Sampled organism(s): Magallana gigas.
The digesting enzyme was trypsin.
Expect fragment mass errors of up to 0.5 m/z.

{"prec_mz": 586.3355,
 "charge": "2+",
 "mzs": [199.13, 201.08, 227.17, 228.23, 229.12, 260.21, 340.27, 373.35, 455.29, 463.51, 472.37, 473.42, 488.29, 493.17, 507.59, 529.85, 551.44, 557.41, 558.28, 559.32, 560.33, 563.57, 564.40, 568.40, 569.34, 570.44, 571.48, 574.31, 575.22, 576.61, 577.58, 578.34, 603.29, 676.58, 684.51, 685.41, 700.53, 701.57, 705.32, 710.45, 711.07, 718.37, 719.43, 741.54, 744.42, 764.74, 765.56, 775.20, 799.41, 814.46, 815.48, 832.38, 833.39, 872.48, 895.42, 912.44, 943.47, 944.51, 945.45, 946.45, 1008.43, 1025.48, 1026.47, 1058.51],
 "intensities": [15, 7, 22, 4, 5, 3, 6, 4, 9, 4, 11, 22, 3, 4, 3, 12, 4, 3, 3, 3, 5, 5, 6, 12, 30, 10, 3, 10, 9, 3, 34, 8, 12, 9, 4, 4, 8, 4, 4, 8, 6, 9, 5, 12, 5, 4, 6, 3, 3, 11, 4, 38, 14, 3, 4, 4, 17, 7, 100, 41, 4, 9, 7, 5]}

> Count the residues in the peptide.
10 residues in total.

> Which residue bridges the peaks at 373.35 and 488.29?
The spacing comes out at 114.94. That corresponds to aspartate (D), residue mass 115.03.

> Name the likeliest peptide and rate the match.
1. ILLNDDDLLK: 0.90

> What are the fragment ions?
260.21 y2 | 373.35 y3 | 488.29 y4 | 603.29 y5 | 718.37 y6 | 832.38 y7 | 945.45 y8 | 473.42 y8++ | 1058.51 y9 | 529.85 y9++ | 227.17 b2 | 340.27 b3 | 569.34 b5 | 799.41 b7 | 912.44 b8 | 1025.48 b9 | 814.46 y7-H2O | 895.42 b8-NH3 | 1008.43 b9-NH3 | 199.13 a2 | 577.58 p-H2O++ | 570.44 b5 13C | 719.43 y6 13C | 815.48 y7-H2O 13C | 833.39 y7 13C | 946.45 y8 13C | 1026.47 b9 13C

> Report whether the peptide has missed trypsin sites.
Missed cleavages: none.

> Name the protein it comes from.
F-actin-capping protein subunit alpha (A0A8W8LR59), residues 38 to 47; it is shared, with other genes numbering 1.

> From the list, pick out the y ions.
y2, y3, y4, y5, y6, y7, y8 and y9.

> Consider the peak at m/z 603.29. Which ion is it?
Ion: y5. m/z: 603.29. Corresponds to the last 5 residues (DDLLK), charge 1+.